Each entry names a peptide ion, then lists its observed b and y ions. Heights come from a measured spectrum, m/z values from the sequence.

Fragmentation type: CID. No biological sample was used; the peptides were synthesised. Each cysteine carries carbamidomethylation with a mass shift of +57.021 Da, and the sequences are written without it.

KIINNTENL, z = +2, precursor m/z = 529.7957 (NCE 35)
464.248  100 "b8 2+"; 813.446  80 "b7";
355.270  51 "b3"; 704.321  44 "y6";
246.145  42 "y2"; 927.489  35 "b8";
476.235  15 "y4"; 684.404  15 "b6";
583.356  11 "b5"; 469.313  9 "b4";
590.278  9 "y5"; 817.405  9 "y7";
375.187  7 "y3"; 242.186  5 "b2";
407.227  4 "b7 2+"

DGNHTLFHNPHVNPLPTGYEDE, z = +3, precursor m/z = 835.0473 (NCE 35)
847.413  100 "b15 2+"; 810.315  82 "y7";
1121.027  54 "b20 2+"; 742.345  49 "b13 2+";
1056.506  42 "b19 2+"; 974.974  27 "b18 2+";
791.363  22 "y14 2+"; 685.323  20 "b12 2+";
946.464  16 "b17 2+"; 1178.541  14 "b21 2+";
1020.452  10 "y9"; 635.789  9 "b11 2+";
895.940  8 "b16 2+"; 1134.495  7 "y10";
713.262  6 "y6"; 734.341  6 "y13 2+";
922.417  6 "b8"; 923.399  5 "y8";
1036.459  5 "b9"; 263.087  4 "y2";
685.815  4 "y12 2+"; 785.358  4 "b7";
1040.492  4 "y18 2+"; 392.130  3 "y3";
555.193  3 "y4"; 612.215  3 "y5";
859.892  3 "y15 2+"; 989.968  3 "y17 2+";
424.158  2 "b4"; 461.712  2 "b8 2+";
518.733  2 "b9 2+"; 525.205  2 "b5";
638.289  2 "b6"; 933.426  2 "y16 2+";
1369.640  2 "b12"; 1370.622  2 "y12";
1233.563  1 "y11"; 1270.571  1 "b11"

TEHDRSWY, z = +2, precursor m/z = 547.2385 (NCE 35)
432.193  100 "y6 2+"; 456.702  32 "b7 2+";
726.317  17 "b6"; 863.379  13 "y6";
368.156  6 "b3"; 483.183  5 "b4";
611.294  5 "y4"; 912.396  5 "b7";
231.098  4 "b2"; 496.715  3 "y7 2+";
182.081  2 "y1"; 639.284  2 "b5";
306.150  1 "y4 2+"; 455.193  1 "y3"

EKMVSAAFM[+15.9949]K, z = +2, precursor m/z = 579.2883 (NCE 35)
900.432  100 "y8"; 670.323  95 "y6";
769.391  60 "y7"; 514.767  35 "y9 2+";
389.185  24 "b3"; 512.254  22 "y4";
488.254  19 "b4"; 441.217  16 "y3";
258.145  12 "b2"; 432.718  8 "b8 2+";
1011.464  8 "b9"; 294.148  7 "y2";
583.291  5 "y5"; 717.360  5 "b7";
864.428  4 "b8"; 450.720  3 "y8 2+";
506.236  3 "b9 2+"; 646.323  3 "b6";
288.147  2 "b5 2+"; 359.184  2 "b7 2+";
1028.527  1 "y9"

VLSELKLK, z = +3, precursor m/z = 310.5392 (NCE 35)
359.229  100 "y6 2+"; 415.771  72 "y7 2+";
251.192  20 "y4 2+"; 213.160  12 "b2";
501.376  4 "y4"; 429.234  2 "b4"

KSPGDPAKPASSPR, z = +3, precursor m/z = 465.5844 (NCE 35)
455.759  100 "y9 2+"; 633.826  49 "y13 2+";
590.309  40 "y12 2+"; 614.326  30 "y6";
307.666  28 "y6 2+"; 485.235  25 "b5";
562.291  17 "b12 2+"; 446.236  15 "y4";
653.325  12 "b7"; 781.420  7 "b8";
541.783  6 "y11 2+"; 371.714  5 "y7 2+";
439.740  5 "b9 2+"; 216.134  4 "b2";
513.272  4 "y10 2+"; 359.204  3 "y3";
517.273  3 "y5"; 582.288  3 "b6";
175.119  2 "y1"; 313.187  2 "b3";
370.208  2 "b4"; 391.214  2 "b8 2+";
407.233  2 "y8 2+"; 518.775  2 "b11 2+";
610.817  2 "b13 2+"; 272.172  1 "y2";
327.166  1 "b7 2+"; 475.259  1 "b10 2+"

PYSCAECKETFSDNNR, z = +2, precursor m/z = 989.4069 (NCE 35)
859.349  100 "y14 2+"; 853.380  86 "y7";
1270.548  68 "y10"; 403.205  51 "y3";
1575.609  47 "b13"; 605.264  37 "y5";
752.332  37 "y6"; 1110.517  35 "y9";
1373.550  31 "b11"; 1125.434  30 "b9";
1399.591  30 "y11"; 940.881  24 "y15 2+";
982.422  24 "y8"; 1470.628  21 "y12";
708.266  19 "b6"; 815.833  19 "y13 2+";
518.232  11 "y4"; 1226.482  11 "b10";
868.296  10 "b7"; 1717.690  10 "y14";
1460.582  9 "b12"; 735.818  8 "y12 2+";
996.391  8 "b8"; 348.155  7 "b3";
579.223  7 "b5"; 508.186  6 "b4";
1689.652  5 "b14"; 1630.658  4 "y13";
1803.695  4 "b15"; 491.715  2 "y8 2+";
700.299  2 "y11 2+"; 730.795  2 "b12 2+";
635.778  1 "y10 2+"; 788.308  1 "b13 2+"

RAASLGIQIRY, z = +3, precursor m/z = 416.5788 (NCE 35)
579.325  100 "y4"; 556.320  85 "b6";
335.206  77 "b7 2+"; 533.828  66 "b10 2+";
451.266  63 "y3"; 399.235  46 "b8 2+";
290.166  37 "y4 2+"; 182.081  22 "y1";
455.777  22 "b9 2+"; 669.404  22 "b7";
338.182  21 "y2"; 499.299  20 "b5";
375.219  18 "y6 2+"; 346.708  14 "y5 2+";
278.664  11 "b6 2+"; 386.215  7 "b4";
546.314  5 "y10 2+"; 299.183  3 "b3";
510.795  3 "y9 2+"; 692.409  3 "y5";
749.430  3 "y6"; 797.463  3 "b8";
250.153  2 "b5 2+"; 431.761  2 "y7 2+";
193.611  1 "b4 2+"; 226.137  1 "y3 2+"

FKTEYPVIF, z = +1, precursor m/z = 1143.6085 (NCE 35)
978.529  100 "b8"; 669.324  24 "b5";
865.445  24 "b7"; 996.540  20 "y8";
638.355  12 "y5"; 475.292  8 "y4";
767.397  2 "y6"; 377.218  1 "b3"

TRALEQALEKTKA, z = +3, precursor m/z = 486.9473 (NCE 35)
571.320  100 "b5"; 576.335  66 "y5";
442.277  31 "b4"; 685.394  31 "b12 2+";
689.419  31 "y6"; 770.416  31 "b7";
447.293  22 "y4"; 699.378  19 "b6";
350.193  16 "b6 2+"; 385.711  16 "b7 2+";
444.761  16 "y8 2+"; 760.456  16 "y7";
345.213  12 "y6 2+"; 258.156  9 "b2";
380.732  9 "y7 2+"; 601.343  9 "y11 2+";
621.346  9 "b11 2+"; 286.164  6 "b5 2+";
319.198  6 "y3"; 329.193  6 "b3";
506.775  6 "b9 2+"; 679.394  3 "y12 2+";
1012.542  3 "b9"